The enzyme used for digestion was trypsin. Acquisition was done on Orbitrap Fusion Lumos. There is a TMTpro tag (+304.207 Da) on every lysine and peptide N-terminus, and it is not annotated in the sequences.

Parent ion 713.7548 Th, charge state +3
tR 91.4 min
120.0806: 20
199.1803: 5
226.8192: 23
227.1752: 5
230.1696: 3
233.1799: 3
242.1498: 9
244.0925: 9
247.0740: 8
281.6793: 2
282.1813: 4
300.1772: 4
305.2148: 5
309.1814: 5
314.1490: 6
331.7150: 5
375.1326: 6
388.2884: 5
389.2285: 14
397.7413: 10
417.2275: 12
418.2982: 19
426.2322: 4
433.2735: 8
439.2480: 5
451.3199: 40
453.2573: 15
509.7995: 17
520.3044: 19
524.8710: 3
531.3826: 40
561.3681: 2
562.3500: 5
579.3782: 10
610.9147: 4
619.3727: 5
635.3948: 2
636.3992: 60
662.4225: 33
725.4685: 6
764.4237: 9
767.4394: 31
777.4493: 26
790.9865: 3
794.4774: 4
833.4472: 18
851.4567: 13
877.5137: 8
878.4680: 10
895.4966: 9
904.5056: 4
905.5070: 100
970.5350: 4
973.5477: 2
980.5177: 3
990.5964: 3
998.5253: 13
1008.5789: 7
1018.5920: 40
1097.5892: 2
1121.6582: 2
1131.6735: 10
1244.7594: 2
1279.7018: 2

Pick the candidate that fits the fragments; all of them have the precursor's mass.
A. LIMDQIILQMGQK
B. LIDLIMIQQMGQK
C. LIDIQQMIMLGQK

Option A.

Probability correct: 99%
Marked peaks: 199.1803 = II-CO internal, 227.1752 = II internal, 242.1498 = QI internal, 244.0925 = DQ internal, 247.0740 = MD internal, 281.6793 = y2-NH3++, 305.2148 = whole tag, 375.1326 = MDQ internal, 418.2982 = b1, 451.3199 = y1, 531.3826 = b2, 561.3681 = y2-H2O, 562.3500 = y2-NH3, 579.3782 = y2, 619.3727 = y3-NH3, 636.3992 = y3, 662.4225 = b3, 767.4394 = y4, 777.4493 = b4, 877.5137 = a5, 878.4680 = y5-NH3, 895.4966 = y5, 905.5070 = b5, 990.5964 = a6, 1008.5789 = y6, 1018.5920 = b6, 1121.6582 = y7, 1131.6735 = b7, 1244.7594 = b8